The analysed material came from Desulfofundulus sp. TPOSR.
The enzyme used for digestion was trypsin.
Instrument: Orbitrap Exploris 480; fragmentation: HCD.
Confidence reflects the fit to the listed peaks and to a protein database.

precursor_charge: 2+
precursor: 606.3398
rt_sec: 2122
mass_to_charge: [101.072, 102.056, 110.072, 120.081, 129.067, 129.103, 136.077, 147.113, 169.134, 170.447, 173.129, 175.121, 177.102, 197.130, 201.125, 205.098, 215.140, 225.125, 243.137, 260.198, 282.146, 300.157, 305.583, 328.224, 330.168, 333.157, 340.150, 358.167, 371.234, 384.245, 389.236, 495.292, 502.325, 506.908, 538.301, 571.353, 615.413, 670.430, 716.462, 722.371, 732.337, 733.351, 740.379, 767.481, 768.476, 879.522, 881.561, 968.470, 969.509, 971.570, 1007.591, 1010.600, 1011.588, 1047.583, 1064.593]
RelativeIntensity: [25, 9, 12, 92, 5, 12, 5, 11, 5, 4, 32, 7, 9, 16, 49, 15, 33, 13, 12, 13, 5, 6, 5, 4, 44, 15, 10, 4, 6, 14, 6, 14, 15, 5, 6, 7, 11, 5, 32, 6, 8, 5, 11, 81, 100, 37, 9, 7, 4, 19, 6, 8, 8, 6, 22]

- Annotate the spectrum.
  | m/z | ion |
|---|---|
| 101.072 | imm. Q |
| 102.056 | imm. E |
| 120.081 | imm. F |
| 129.103 | y1-H2O+ |
| 136.077 | imm. Y |
| 147.113 | y1+ |
| 177.102 | a2+ |
| 205.098 | b2+ |
| 260.198 | y2+ |
| 328.224 | int(TLL) |
| 333.157 | b3+ |
| 371.234 | y3-H2O+ |
| 389.236 | y3+ |
| 495.292 | y8-H2O++ |
| 502.325 | y4+ |
| 615.413 | y5+ |
| 716.462 | y6+ |
| 879.522 | y7+ |
| 1007.591 | y8+ |
| 1047.583 | y9-NH3+ |
| 1064.593 | y9+ |

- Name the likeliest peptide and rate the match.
  1. FGQYTLLELK (high)
Probable second peptide in the scan: SLEIPAVVGLGR [z=2] - y1+ 175.121, b2+ 201.125, b3+ 330.168, y8+ 768.476, y9+ 881.561, y10+ 1010.600